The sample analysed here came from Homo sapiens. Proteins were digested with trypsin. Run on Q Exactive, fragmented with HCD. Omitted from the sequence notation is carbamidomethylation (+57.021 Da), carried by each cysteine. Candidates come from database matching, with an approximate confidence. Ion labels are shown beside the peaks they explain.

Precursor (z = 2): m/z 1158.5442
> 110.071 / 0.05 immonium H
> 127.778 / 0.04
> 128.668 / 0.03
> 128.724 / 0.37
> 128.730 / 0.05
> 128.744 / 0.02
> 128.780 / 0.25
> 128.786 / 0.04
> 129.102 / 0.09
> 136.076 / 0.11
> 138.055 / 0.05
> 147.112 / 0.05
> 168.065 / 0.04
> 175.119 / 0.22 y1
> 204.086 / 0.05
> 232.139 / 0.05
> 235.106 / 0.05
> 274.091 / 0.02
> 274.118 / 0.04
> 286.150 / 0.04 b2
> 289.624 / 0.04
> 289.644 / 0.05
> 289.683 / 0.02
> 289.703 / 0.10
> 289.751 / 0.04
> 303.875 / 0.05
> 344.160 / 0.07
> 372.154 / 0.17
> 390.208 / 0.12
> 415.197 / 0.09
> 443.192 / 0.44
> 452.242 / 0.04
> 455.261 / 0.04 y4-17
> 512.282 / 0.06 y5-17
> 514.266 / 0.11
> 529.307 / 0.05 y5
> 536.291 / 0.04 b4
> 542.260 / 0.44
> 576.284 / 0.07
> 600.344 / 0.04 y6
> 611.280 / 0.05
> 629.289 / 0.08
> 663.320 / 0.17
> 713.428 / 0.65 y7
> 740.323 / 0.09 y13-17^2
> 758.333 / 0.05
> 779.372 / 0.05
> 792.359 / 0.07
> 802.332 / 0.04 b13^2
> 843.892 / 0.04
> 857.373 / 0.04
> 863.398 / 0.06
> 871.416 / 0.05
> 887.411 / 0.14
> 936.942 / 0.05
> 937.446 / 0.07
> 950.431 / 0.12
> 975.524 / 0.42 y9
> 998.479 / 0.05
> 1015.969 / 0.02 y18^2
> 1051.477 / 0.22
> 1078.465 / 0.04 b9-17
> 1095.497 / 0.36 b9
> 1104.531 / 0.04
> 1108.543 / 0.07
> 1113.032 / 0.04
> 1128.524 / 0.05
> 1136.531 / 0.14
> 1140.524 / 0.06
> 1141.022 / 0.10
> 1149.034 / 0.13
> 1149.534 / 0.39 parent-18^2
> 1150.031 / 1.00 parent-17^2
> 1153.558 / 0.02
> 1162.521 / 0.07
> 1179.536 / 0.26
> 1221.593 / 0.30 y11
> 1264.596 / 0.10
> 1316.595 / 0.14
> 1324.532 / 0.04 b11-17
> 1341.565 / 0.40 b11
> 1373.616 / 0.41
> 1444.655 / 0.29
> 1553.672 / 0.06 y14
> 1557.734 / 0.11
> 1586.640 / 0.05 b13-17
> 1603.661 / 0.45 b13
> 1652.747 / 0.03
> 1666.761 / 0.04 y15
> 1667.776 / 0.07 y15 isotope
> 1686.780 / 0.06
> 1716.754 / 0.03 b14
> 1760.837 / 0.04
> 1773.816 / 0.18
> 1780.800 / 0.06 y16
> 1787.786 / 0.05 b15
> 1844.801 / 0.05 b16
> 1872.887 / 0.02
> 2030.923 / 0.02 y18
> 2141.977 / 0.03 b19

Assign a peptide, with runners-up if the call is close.
REHINLGCDMDFDIAGPSIR
Conf.: almost certain, 99%

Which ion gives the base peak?
m/z 1150.031, ion parent-17^2, the whole peptide after loss of ammonia.